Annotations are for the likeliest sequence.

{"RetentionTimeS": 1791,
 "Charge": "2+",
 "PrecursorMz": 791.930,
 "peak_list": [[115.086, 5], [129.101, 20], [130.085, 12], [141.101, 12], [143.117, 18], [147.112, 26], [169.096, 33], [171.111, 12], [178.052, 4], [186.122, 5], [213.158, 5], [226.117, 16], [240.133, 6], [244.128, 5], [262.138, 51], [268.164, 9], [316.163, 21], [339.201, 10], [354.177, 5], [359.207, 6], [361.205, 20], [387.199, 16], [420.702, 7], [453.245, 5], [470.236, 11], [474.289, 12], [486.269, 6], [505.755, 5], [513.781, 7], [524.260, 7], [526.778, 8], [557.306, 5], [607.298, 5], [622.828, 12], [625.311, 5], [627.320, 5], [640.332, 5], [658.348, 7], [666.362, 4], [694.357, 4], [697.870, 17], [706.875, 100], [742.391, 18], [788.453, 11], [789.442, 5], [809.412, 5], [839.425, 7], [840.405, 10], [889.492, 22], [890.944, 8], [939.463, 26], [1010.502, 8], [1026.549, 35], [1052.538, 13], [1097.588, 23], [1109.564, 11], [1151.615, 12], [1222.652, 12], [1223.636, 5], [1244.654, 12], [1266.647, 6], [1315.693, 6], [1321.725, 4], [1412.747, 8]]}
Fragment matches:
ion	m/z
y1 +K	147.112
y2 +D	262.138
y3 +V	361.205
y4 +L	474.289
y7 +SQV	788.453
y8 +T	889.492
y9 +H	1026.549
y9^2	513.781
y10 +A	1097.588
y11 +F	1244.654
y11^2	622.828
y12 +A	1315.693
y12^2	658.348
y13 +P	1412.747
y13^2	706.875
y14^2 +A	742.391
b2 +VA	171.111
b3 +P	268.164
b4 +A	339.201
b5 +F	486.269
b6 +A	557.306
b7 +H	694.357
b10 +TSQ	1010.502
b10^2	505.755
b11 +V	1109.564
b12 +L	1222.652
b13 +V	1321.725
y1-H2O	129.101
y1-NH3	130.085
y2-H2O	244.128
y13-H2O^2	697.870
a2	143.117
int. AP-CO	141.101
int. AP	169.096
int. VL	213.158
int. APA	240.133
int. PAF	316.163
int. APAF	387.199
int. PAFAH	524.260
Proposed sequence: VAPAFAHTSQVLVDK (0.99)
Modifications: none | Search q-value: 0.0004 | Source protein: Multifunctional protein CAD (CAD, P27708) | Protein positions: 578-592 | Species: Homo sapiens | Observed mass: 1581.845 Da

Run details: The sample was obtained from Homo sapiens. Protein cleavage by trypsin. The measurements used Q Exactive as the mass spectrometer and HCD for fragmentation.